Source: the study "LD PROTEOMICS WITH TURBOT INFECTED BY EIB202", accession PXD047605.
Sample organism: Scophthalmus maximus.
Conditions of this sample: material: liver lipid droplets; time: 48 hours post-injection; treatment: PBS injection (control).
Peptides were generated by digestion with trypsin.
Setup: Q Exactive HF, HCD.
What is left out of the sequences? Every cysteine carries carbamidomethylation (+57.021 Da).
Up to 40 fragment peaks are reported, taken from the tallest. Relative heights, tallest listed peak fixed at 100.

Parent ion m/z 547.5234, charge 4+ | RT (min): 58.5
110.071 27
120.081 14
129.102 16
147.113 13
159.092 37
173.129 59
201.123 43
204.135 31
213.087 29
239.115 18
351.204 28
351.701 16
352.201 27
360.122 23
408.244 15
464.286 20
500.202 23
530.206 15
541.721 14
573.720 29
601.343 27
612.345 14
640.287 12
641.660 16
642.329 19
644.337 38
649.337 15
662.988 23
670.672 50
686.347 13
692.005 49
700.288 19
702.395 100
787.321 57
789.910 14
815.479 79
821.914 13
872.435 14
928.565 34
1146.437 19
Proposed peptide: ISGWTHAM[+15.9949]PDM[+15.9949]IITHLFGK
Assignment confidence: 99%
PTMs: oxidation on M8 and oxidation on M11
Error: -0.4 ppm
Cleavages seen: 13 of 18
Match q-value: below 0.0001
Measured neutral mass: 2186.064 Da
Order not fixed by the main ion series: G3-W4, H6-M8, P9-M11
Ion assignments:
110.071 27 immonium H
120.081 14 immonium F
129.102 16 y1-H2O
147.113 13 y1
159.092 37 immonium W
173.129 59 a2
201.123 43 b2
204.135 31 y2
213.087 29 PD internal
239.115 18 TH internal
351.204 28 y3
351.701 16 y6^2
352.201 27 ITH internal
360.122 23 M[+15.9949]PD internal
408.244 15 y7^2
464.286 20 y4
500.202 23 ?
530.206 15 ?
541.721 14 ?
573.720 29 ?
601.343 27 y5
612.345 14 y11-CH4SO^2
640.287 12 ?
641.660 16 ?
642.329 19 ?
644.337 38 y11^2
649.337 15 ?
662.988 23 y17^3
670.672 50 ?
686.347 13 ?
692.005 49 y18^3
700.288 19 ?
702.395 100 y6
787.321 57 ?
789.910 14 y14-CH4SO^2
815.479 79 y7
821.914 13 y14^2
872.435 14 y15^2
928.565 34 y8
1146.437 19 ?